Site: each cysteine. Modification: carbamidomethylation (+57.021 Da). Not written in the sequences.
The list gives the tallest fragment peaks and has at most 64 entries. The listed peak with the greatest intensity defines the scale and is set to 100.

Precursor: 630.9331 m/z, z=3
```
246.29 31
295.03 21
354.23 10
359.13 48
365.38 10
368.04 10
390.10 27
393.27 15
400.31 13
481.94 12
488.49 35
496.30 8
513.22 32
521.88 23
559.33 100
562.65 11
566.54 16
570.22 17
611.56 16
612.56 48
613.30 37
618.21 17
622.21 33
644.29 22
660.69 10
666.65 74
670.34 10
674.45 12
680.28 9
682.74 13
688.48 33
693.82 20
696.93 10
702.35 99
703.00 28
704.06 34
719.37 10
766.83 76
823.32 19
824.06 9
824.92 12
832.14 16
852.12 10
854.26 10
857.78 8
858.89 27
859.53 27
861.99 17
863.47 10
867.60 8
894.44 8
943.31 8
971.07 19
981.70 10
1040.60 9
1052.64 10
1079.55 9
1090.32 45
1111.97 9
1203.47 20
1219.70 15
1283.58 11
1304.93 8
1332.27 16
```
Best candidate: DLS[Phospho]AM[Oxidation]SMEELEAELAR, moderate; alternatively DLSAMS[Phospho]M[Oxidation]EELEAELAR, very weak; alternatively DLS[Phospho]AMSM[Oxidation]EELEAELAR, very weak
Observed mass: 1889.777 Da
Peak assignments for the first candidate: 246.29 is y2+, 359.13 is y3+, 488.49 is y4+, 559.33 is y5+, 688.48 is y6+, 1090.32 is b9+, 1203.47 is b10+, 666.65 is b11++, 702.35 is b12++, 766.83 is b13++, 858.89 is b15++, 670.34 is y6-H2O+, 943.31 is b8-H2O+, 832.14 is y14++ or b7+

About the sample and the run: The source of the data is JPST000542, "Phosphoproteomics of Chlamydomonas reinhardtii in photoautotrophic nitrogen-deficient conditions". Phosphopeptide-enriched digests of Chlamydomonas cells analysed by LC-MS/MS on an LTQ Orbitrap. Recorded for this sample: organism: Chlamydomonas reinhardtii; material: cells; medium: photoautotrophic, nitrogen-deficient, air with 5% CO2. The proteins underwent trypsin digestion. Mass spectrometer: LTQ Orbitrap. Fragment m/z values are accurate only to about 0.5.